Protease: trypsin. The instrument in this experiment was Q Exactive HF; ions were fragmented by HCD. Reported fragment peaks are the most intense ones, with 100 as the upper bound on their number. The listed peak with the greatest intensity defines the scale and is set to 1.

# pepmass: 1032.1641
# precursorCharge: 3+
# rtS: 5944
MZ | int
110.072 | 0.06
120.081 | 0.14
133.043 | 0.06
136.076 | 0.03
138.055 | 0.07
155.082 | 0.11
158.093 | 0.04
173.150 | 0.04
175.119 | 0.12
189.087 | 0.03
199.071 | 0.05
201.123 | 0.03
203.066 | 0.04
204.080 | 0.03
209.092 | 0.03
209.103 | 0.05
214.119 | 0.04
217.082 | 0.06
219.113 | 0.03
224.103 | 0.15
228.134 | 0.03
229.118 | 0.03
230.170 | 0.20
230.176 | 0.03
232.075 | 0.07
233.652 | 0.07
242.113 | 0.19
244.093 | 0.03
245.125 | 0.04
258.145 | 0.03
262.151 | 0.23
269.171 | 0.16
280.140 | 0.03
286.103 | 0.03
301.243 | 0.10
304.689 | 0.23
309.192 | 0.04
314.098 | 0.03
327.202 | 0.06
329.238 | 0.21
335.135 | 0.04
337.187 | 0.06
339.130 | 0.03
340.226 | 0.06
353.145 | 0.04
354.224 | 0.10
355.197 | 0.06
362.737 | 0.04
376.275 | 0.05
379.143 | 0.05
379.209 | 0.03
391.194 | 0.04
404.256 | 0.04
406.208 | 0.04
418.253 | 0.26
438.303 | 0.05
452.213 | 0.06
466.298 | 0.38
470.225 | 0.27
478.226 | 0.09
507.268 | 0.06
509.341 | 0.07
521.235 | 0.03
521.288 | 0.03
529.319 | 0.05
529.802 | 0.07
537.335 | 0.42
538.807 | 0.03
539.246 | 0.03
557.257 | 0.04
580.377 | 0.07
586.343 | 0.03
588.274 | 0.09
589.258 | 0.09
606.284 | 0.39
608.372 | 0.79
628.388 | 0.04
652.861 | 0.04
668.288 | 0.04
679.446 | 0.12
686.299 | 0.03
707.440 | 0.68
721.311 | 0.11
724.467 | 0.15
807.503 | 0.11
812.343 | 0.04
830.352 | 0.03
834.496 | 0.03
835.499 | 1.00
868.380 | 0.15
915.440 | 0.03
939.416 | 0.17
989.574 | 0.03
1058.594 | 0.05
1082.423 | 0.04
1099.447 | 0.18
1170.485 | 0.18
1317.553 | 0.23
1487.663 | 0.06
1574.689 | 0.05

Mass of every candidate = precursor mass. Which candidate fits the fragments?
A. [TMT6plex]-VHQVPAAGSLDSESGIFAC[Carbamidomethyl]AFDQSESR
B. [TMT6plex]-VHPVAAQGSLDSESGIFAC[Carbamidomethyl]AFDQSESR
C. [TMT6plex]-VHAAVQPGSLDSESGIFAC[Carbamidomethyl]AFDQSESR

C fits best. In terms of matched b and y ions, the counts are 19 for A, 19 for B and 27 for C.

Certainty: firm
Explained peaks: 110.072 Imm-H, 120.081 Imm-F, 133.043 Imm-C(cam), 155.082 internal PG, 158.093 y1-NH3, 175.119 y1, 189.087 internal SE-CO, 199.071 internal SE-H2O, 201.123 internal SL, 203.066 internal DS, 204.080 internal AC[Carbamidomethyl]-CO, 209.103 internal HA, 217.082 internal SE, 219.113 internal FA, 224.103 internal PGS-H2O, 228.134 internal VQ, 229.118 internal LD, 230.170 whole tag, 232.075 internal AC[Carbamidomethyl], 233.652 b2++, 242.113 internal PGS, 244.093 internal DQ, 245.125 y2-NH3, 258.145 internal GSL, 262.151 y2, 269.171 b3++, 280.140 internal HAA, 301.243 a1, 304.689 b4++, 329.238 b1, 354.224 b5++, 355.197 internal PGSL, 379.143 internal FAC[Carbamidomethyl], 379.209 internal HAAV, 391.194 y3, 418.253 b6++, 438.303 a2, 466.298 b2, 470.225 internal PGSLD, 478.226 y4, 509.341 a3, 529.802 b9-H2O++, 537.335 b3, 538.807 b9++, 557.257 internal PGSLDS, 580.377 a4, 586.343 b10-H2O++, 588.274 y5-H2O, 589.258 y5-NH3, 606.284 y5, 608.372 b4, 652.861 b11++, 679.446 a5, 707.440 b5, 721.311 y6, 807.503 a6, 835.499 b6, 868.380 y7, 939.416 y8, 989.574 b8, 1058.594 b9-H2O, 1082.423 y9-NH3, 1099.447 y9, 1170.485 y10, 1317.553 y11, 1487.663 y13, 1574.689 y14